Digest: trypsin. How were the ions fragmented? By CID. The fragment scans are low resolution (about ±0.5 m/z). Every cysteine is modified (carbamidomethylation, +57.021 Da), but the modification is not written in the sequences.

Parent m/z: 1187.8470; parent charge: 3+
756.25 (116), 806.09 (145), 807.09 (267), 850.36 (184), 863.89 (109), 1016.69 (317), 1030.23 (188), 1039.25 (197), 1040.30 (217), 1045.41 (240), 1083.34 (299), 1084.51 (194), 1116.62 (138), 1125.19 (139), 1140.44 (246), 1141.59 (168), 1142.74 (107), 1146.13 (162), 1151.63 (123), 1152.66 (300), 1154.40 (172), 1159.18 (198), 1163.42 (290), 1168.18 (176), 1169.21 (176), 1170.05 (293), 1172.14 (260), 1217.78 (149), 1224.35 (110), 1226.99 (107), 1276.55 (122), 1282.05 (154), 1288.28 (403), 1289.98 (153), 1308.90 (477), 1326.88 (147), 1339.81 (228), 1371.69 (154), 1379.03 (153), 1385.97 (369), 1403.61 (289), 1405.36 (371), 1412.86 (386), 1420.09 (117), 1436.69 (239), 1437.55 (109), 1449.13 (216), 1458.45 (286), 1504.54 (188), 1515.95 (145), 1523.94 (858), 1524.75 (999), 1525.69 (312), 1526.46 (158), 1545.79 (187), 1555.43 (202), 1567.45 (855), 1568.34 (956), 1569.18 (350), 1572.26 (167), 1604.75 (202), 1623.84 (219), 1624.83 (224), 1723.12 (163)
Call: (pyro)-QFTGPEIQFLLSCSEADENEMINCEEFANR (90%)
PTMs: cyclisation to pyroglutamate on the N-terminus
Monoisotopic mass: 3560.5170 Da
Explained intensity: 16%
Order taken from the database: Q1-P5, E6-I7, F9-C13, S14-N19, E20-I22, N23-R30
What each peak is: y8 at 1039.25; y11 at 1412.86; y22++ at 1339.81; y23++ at 1403.61; y25++ at 1524.75; b7 at 756.25; b13 at 1504.54; a10 at 1116.62